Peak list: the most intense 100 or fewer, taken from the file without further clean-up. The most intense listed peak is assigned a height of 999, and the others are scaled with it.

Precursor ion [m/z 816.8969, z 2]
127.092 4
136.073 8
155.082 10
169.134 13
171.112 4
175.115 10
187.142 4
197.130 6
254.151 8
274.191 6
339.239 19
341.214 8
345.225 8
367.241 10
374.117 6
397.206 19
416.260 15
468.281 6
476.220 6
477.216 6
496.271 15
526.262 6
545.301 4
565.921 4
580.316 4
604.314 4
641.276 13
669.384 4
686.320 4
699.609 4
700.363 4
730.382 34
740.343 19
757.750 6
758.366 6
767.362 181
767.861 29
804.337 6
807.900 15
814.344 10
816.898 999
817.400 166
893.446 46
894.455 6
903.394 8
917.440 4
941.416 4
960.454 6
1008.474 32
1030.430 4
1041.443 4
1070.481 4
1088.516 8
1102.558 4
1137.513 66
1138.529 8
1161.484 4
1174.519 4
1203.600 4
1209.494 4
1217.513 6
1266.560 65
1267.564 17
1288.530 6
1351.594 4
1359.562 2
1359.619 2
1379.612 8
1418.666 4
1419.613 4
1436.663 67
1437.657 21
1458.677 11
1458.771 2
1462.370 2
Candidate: VPGLEEDYGQEAAVR (99%)
Calculated mass: 1631.7791 Da | Share of listed intensity explained: 92% | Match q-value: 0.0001
Marked peaks:
* 136.073 = imm. Y
* 155.082 = int(PG)
* 169.134 = a2
* 171.112 = int(GL)
* 197.130 = b2
* 254.151 = b3
* 274.191 = y2
* 339.239 = a4
* 345.225 = y3
* 367.241 = b4
* 374.117 = int(EED)
* 397.206 = int(PGLE)
* 416.260 = y4
* 468.281 = a5
* 496.271 = b5
* 545.301 = y5
* 641.276 = int(PGLEED)
* 730.382 = y7
* 740.343 = b7
* 758.366 = y14-H2O++
* 767.362 = y14++
* 767.861 = y14++ 13C
* 807.900 = prec-H2O++
* 816.898 = prec++
* 817.400 = prec++ 13C
* 893.446 = y8
* 894.455 = y8 13C
* 903.394 = b8
* 1008.474 = y9
* 1070.481 = b10-H2O
* 1137.513 = y10
* 1217.513 = b11
* 1266.560 = y11
* 1267.564 = y11 13C
* 1359.619 = b13
* 1418.666 = y13-H2O
* 1419.613 = y13-NH3
* 1436.663 = y13
* 1437.657 = y13 13C
* 1458.677 = b14

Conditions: This sample is of Actinidia chinensis origin. The sample: material: extracellular vesicles from pollen; treatment: germinated pollen; medium: germination medium (10% sucrose, boric acid, calcium nitrate). For digestion, trypsin was used. The peptides were measured on TripleTOF 6600.